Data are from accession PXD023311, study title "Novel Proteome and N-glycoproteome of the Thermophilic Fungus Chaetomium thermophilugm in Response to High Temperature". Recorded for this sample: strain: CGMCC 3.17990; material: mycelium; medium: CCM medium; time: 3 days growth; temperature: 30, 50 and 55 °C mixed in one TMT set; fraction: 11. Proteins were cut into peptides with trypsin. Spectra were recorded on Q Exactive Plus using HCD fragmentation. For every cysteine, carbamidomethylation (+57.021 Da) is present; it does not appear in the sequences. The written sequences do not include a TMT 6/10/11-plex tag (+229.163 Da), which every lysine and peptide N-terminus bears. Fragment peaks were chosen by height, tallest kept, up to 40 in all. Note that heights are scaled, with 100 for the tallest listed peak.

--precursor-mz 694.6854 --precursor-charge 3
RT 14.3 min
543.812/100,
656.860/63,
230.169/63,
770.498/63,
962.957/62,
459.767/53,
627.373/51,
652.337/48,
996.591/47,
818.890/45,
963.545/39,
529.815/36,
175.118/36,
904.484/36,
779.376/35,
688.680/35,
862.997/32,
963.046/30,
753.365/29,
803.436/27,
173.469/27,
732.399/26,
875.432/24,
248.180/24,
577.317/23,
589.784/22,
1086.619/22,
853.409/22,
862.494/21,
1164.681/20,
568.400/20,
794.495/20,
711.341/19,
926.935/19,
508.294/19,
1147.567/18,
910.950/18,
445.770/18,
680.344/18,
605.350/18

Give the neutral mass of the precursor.
2081.034 Da [(m/z − 1.00728) × 3].

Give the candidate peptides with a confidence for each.
FAESDRNETAASQLASR
Match confidence: 99%

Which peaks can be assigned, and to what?
175.118 is y1 | 230.169 is cleaved tag | 577.317 is b3 | 589.784 is b8^2 | 652.337 is y12^2 | 688.680 is prec-H2O^3 | 711.341 is b11^2 | 732.399 is y7 | 753.365 is y14^2 | 779.376 is b5 | 803.436 is y8 | 818.890 is b13^2 | 853.409 is y16^2 | 875.432 is b14^2 | 904.484 is y9 | 910.950 is b15^2 | 1147.567 is y11

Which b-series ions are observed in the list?
b3, b5, b8, b11, b13, b14 and b15.

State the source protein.
tRNA wybutosine-synthesizing protein 4 (CTHT_0005830, G0RY89, Chaetomium thermophilum), residues 700 to 716.

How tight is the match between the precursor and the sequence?
From the calculated m/z, 694.6853, an error of +0.2 ppm follows.

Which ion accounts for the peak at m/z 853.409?
The ion y16^2 gives the peak at m/z 853.409; it corresponds to the last 16 residues (AESDRNETAASQLASR), charge 2+.